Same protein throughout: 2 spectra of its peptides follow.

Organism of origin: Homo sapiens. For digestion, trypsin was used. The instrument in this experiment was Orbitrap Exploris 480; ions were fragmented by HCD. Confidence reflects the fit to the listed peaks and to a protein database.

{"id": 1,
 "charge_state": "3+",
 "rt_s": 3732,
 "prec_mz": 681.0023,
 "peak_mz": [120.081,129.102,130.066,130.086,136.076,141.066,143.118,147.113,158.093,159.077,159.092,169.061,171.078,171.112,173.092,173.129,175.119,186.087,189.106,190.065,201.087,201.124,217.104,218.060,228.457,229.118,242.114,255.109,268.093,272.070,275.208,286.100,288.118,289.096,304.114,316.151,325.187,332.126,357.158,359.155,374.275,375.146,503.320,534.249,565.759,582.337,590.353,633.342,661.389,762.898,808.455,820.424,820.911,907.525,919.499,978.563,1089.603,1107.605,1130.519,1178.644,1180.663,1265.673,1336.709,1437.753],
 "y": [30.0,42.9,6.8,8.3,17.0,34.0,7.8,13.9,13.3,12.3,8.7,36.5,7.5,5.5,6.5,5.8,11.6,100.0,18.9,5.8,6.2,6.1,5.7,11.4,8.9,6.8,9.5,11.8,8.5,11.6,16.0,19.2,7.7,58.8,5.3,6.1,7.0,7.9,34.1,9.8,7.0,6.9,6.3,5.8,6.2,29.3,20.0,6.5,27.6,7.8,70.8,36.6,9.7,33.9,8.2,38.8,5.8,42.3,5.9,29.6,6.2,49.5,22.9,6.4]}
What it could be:
1. ANCIDSTASAEAVFASEVKK - 99%
Marked peaks: 120.081 [immonium F]; 129.102 [y1-18]; 130.086 [y1-17]; 141.066 [internal-AS-18]; 143.118 [internal-AV-28]; 147.113 [y1]; 158.093 [a2]; 159.077 [internal-AS]; 169.061 [b2-17]; 171.112 [internal-AV]; 173.092 [internal-TA]; 186.087 [b2]; 190.065 [internal-NC-28]; 201.087 [internal-AE]; 201.124 [internal-ID-28]; 218.060 [internal-NC]; 229.118 [internal-ID]; 272.070 [b3-17]; 275.208 [y2]; 288.118 [internal-SAE]; 289.096 [b3]; 304.114 [internal-DST]; 316.151 [internal-IDS]; 332.126 [internal-CID]; 359.155 [internal-ASAE]; 374.275 [y3]; 503.320 [y4]; 590.353 [y5]; 633.342 [y12^2+]; 661.389 [y6]; 762.898 [y15^2+]; 808.455 [y7]; 907.525 [y8]; 978.563 [y9]; 1089.603 [y10-18]; 1107.605 [y10]; 1178.644 [y11]; 1265.673 [y12]; 1336.709 [y13]; 1437.753 [y14]

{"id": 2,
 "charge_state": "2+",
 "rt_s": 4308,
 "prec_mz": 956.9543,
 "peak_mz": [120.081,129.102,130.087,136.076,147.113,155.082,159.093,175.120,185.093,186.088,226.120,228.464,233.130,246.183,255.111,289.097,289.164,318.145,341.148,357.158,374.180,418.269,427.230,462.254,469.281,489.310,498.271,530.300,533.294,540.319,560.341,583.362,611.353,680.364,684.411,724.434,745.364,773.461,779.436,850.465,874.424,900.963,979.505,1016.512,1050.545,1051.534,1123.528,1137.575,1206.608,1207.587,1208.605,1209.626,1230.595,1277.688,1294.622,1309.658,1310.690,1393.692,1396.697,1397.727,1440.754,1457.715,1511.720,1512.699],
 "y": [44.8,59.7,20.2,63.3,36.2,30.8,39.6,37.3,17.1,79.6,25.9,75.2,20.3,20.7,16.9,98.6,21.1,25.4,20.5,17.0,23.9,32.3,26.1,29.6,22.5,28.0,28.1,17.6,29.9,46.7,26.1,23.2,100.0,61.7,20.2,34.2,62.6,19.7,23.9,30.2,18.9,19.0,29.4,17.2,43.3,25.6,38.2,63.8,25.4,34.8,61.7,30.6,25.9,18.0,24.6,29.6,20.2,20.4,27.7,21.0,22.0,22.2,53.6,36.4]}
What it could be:
1. ANCIDSTASAEAVFASEVK - 99%
Marked peaks: 120.081 [immonium F]; 129.102 [y1-18]; 130.087 [y1-17]; 147.113 [y1]; 186.088 [b2]; 246.183 [y2]; 289.097 [b3]; 462.254 [y4]; 533.294 [y5]; 680.364 [y6]; 779.436 [y7]; 850.465 [y8]; 979.505 [y9]; 1050.545 [y10]; 1137.575 [y11]; 1208.605 [y12]; 1309.658 [y13]; 1396.697 [y14]; 1511.720 [y15]

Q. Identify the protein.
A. rRNA 2'-O-methyltransferase fibrillarin (FBL, P22087).

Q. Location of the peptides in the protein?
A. ANCIDSTASAEAVFASEVK (266-284), ANCIDSTASAEAVFASEVKK (266-285).

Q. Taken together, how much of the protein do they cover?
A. Coverage 6% (20/321 residues).